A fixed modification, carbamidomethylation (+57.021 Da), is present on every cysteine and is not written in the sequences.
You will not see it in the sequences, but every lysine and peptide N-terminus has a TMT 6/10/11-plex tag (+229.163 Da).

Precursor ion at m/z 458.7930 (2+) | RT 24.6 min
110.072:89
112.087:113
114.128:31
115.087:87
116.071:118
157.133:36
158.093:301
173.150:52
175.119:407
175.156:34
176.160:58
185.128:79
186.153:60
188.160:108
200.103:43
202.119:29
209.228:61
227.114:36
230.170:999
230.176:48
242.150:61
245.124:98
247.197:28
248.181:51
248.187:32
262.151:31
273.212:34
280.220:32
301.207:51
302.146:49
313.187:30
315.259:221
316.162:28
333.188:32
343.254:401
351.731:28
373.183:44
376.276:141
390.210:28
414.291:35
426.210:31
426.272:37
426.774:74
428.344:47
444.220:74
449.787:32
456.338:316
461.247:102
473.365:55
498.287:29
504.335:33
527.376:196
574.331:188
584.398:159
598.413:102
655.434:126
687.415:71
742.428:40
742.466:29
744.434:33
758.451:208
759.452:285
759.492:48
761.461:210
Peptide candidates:
1) IIAAGSR	highly likely, 90%
2) ILAAGSR	less likely, 5%
PTMs: only the fixed ones
Formula: C37[13C]4H74N11[15N]O11
Calculated mass: 915.5705 Da
Precursor error: +1.1 ppm
Bond coverage: 6 of 6
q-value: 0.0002
Neutral mass: 915.571 Da
Order taken from the database: none
Peaks accounted for (best match):
- R-NH3 immonium, 112.087
- int IA-CO, 157.133
- y1-NH3, 158.093
- y1, 175.119
- int IA, 185.128
- int AAG, 200.103
- intact tag, 230.170
- y2-NH3, 245.124
- y2, 262.151
- y3-NH3, 302.146
- int IAAG, 313.187
- a1, 315.259
- b1, 343.254
- y4-NH3, 373.183
- y4, 390.210
- a2, 428.344
- y5-NH3, 444.220
- prec-H2O 2+, 449.787
- b2, 456.338
- y5, 461.247
- b3, 527.376
- y6, 574.331
- b4, 598.413
- b5, 655.434
- b6, 742.466

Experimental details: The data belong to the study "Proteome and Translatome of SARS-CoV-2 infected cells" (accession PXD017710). Sample source (organism): Homo sapiens. Recorded for this sample: run type: fraction series; material: cells; fraction: 6. The proteins had been digested by trypsin. For these measurements the instrument was Q Exactive HF and fragmentation was done by HCD.